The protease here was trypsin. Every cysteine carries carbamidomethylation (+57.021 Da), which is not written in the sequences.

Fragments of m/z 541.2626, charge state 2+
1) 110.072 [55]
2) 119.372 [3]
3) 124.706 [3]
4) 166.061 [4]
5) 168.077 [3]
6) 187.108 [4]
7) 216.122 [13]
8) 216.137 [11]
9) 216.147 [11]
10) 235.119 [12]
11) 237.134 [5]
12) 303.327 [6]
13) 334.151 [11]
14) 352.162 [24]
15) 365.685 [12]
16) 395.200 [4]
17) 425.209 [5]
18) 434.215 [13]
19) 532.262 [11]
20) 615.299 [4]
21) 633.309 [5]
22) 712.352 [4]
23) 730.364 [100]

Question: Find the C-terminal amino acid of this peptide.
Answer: Arginine, R.

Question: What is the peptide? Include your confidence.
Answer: DVHPTHYGR
Certainty: 0.99

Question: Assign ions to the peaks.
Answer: 730.364 -> y6 | 110.072 -> Imm-H | 352.162 -> b3 | 434.215 -> y7^2 | 235.119 -> int HP | 365.685 -> y6^2 | 532.262 -> y4 | 334.151 -> b3-H2O | 425.209 -> y7-H2O^2 | 633.309 -> y5 | 237.134 -> int VH | 187.108 -> a2 | 712.352 -> y6-H2O | 615.299 -> y5-H2O | 395.200 -> y3

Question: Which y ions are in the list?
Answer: y3, y4, y5, y6 and y7.

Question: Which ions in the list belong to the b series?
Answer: b3.

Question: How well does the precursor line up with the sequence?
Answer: The mass error is +0.5 ppm, as the calculated m/z is 541.2623.

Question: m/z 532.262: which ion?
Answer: The ion at m/z 532.262 is y4, corresponding to the last 4 residues (HYGR), charge 1+.